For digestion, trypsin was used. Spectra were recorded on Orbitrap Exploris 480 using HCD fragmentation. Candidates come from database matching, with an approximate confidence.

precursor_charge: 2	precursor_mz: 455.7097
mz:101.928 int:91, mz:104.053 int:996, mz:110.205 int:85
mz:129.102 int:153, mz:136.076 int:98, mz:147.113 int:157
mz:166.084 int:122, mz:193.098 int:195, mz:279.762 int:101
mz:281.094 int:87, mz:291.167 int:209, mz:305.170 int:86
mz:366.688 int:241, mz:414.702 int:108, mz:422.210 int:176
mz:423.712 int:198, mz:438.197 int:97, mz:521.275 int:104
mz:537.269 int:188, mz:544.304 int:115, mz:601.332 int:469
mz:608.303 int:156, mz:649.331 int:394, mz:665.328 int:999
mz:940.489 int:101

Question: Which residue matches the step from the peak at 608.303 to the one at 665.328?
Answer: Taking the difference yields 57.025, in agreement with glycine (G), residue mass 57.021.

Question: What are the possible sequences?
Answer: GGMGAVM[Oxidation]GSK - strong / GGM[Oxidation]GAVMGSK - very weak
These differ only in where the modification sits.

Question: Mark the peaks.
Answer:
y7: 665.33
immonium M: 104.05
y7-CH4SO: 601.33
y3: 291.17
p-CH4SO(2+): 423.71
y5: 537.27
y1: 147.11
y6: 608.30
y1-H2O: 129.10
y4: 438.20

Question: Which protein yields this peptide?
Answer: Aldehyde ferredoxin oxidoreductase (CPZ25_002030, A0A4P9C438), residues 186 to 195.

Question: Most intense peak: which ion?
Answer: The peak at m/z 665.328 is assigned to y7, which represents the last 7 residues (GAVMGSK), charge 1+.